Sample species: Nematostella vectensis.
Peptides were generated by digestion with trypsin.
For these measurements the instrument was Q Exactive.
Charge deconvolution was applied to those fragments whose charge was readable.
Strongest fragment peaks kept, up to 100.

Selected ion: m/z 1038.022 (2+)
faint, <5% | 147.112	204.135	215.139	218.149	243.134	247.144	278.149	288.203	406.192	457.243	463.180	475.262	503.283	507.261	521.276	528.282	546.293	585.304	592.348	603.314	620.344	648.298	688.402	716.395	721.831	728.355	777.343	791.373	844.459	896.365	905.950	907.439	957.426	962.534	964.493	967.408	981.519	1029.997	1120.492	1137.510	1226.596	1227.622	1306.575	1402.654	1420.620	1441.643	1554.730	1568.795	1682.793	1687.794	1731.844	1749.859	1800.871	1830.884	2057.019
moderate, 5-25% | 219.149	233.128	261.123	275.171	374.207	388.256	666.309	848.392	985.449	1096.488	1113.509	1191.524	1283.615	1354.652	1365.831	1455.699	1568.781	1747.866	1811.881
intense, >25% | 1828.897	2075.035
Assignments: 147.112 [y(1)+]; 218.149 [y(2)+]; 275.171 [y(3)+]; 388.256 [y(4)+]; 503.283 [y(5)+]; 791.373 [y(7)+]; 848.392 [y(8)+]; 985.449 [y(9)+]; 1113.509 [y(10)+]; 1226.596 [y(11)+]; 1283.615 [y(12)+]; 1354.652 [y(13)+]; 1455.699 [y(14)+]; 728.355 [y(14)++]; 1568.781 [y(15)+]; 1731.844 [y(16)+]; 1828.897 [y(17)+]; 964.493 [y(18)++]; 247.144 [b(2)+]; 507.261 [b(4)+]; 620.344 [b(5)+]; 962.534 [b(9)+]; 1687.794 [b(15)+]; 1800.871 [b(16)+]; 1096.488 [y(10)-NH3+]; 1811.881 [y(17)-NH3+]; 905.950 [y(17)-H2O++]; 219.149 [a(2)+]; 592.348 [a(5)+]; 2075.035 [parent+]; 215.139 [int(LT)]; 233.128 [int(PY-CO)]; 261.123 [int(PY)]; 374.207 [int(PYL)]; 546.293 [int(PYLTA)]; 603.314 [int(PYLTAG)]
Possible sequences:
1) FVPYLTAGIQHGC[+57.0215]QDLGAK - 0.99
Formula: C93H143N25O27S
Calculated mass: 2074.0306 Da
Source protein: Inosine-5'-monophosphate dehydrogenase (NEMVEDRAFT_v1g177384, A7RG06)
Residues the ladder does not order: C13-Q14